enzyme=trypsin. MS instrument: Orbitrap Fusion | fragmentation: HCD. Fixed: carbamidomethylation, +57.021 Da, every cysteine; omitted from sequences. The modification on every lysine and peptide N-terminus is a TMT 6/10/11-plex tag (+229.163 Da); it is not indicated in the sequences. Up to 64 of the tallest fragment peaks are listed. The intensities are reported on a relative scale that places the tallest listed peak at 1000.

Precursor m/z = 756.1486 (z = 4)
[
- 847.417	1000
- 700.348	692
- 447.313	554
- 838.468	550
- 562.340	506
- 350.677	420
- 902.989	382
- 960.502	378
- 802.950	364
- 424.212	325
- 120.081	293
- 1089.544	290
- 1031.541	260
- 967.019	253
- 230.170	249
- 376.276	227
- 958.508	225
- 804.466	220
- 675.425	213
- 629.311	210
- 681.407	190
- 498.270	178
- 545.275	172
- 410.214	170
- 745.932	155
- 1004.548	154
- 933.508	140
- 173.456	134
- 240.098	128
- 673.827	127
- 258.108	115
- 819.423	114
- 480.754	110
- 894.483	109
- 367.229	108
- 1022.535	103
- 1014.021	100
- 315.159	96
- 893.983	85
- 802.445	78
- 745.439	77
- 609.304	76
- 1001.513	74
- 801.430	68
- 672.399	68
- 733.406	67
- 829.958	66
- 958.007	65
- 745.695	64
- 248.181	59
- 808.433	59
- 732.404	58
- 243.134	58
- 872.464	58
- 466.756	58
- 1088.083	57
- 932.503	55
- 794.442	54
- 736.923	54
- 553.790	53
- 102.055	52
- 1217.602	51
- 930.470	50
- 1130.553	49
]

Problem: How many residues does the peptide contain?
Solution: The peptide is 20 residues long.

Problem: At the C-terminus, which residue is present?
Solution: Lysine, K.

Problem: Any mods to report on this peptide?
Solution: No, there is none to report.

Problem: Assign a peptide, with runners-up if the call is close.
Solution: HMMAFIEQEANEKAEEIDAK 99%

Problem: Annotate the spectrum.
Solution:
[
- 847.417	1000 b5
- 700.348	692 b4
- 447.313	554 y2
- 838.468	550 y11^2
- 562.340	506 y3
- 350.677	420 b4^2
- 902.989	382 y12^2
- 960.502	378 b6
- 802.950	364 y10^2
- 424.212	325 b5^2
- 120.081	293 immonium F
- 1089.544	290 b7
- 1031.541	260 y14^2
- 967.019	253 y13^2
- 230.170	249 tag ion
- 376.276	227 y1
- 958.508	225 y13-NH3^2
- 804.466	220 y5
- 675.425	213 y4
- 629.311	210 b3
- 681.407	190 y8^2
- 498.270	178 b2
- 545.275	172 b7^2
- 410.214	170 ?
- 745.932	155 y9^2
- 1004.548	154 y7
- 933.508	140 y6
- 173.456	134 ?
- 240.098	128 int. EQ-H2O
- 673.827	127 b9^2
- 258.108	115 int. EQ
- 819.423	114 a5
- 480.754	110 b6^2
- 894.483	109 y12-NH3^2
- 367.229	108 b1
- 1022.535	103 y14-H2O^2
- 1014.021	100 ?
- 315.159	96 b3^2
- 893.983	85 y12-H2O^2
- 802.445	78 ?
- 745.439	77 ?
- 609.304	76 b8^2
- 1001.513	74 ?
- 801.430	68 ?
- 672.399	68 y8-H2O^2
- 733.406	67 ?
- 829.958	66 y11-NH3^2
- 958.007	65 y13-H2O^2
- 745.695	64 ?
- 248.181	59 ?
- 808.433	59 ?
- 732.404	58 ?
- 243.134	58 int. IE
- 872.464	58 ?
- 466.756	58 ?
- 1088.083	57 y15^2
- 932.503	55 a6
- 794.442	54 y10-NH3^2
- 736.923	54 y9-H2O^2
- 553.790	53 ?
- 102.055	52 immonium E
- 1217.602	51 b8
- 930.470	50 ?
- 1130.553	49 ?
]

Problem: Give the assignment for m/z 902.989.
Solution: The identity of the m/z 902.989 peak is y12^2: the last 12 residues (EANEKAEEIDAK), charge 2+.

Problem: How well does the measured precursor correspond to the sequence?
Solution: Calculation gives m/z 756.1462, hence an error of +3.2 ppm.